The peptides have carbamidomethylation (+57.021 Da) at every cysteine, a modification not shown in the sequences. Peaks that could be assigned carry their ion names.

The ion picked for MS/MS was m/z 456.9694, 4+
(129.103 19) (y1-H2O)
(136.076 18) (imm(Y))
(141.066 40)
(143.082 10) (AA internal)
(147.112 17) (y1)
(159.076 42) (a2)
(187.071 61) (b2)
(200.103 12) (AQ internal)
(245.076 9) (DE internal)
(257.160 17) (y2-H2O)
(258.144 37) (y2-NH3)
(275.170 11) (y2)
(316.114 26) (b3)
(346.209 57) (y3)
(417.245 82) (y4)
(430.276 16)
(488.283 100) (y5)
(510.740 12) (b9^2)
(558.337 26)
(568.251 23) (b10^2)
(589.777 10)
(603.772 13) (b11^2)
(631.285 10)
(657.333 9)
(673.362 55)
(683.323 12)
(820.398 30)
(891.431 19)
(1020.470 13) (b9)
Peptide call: ADEAYRKADDAMAAAQK
Confidence: 0.99
Other candidates: -
Modifications: none; Elemental formula: C75H121N23O28S; Calculated mass: 1823.8472 Da; Precursor mass error: +0.7 ppm; Matched intensity: 72%; Backbone bonds with an ion: 10 of 16; Measured neutral mass: 1823.848 Da; Order not shown by the fragments: A1-D2, A4-D9

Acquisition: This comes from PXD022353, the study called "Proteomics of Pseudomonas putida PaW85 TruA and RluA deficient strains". The sample material stems from Pseudomonas putida KT2440. Experimental condition: strain: PaW85 (KT2440 isogenic); material: whole cells; genotype: truA deletion; medium: M9 glucose + casamino acids; time: mid-log phase. Cleaved with trypsin. Recorded on LTQ Orbitrap XL.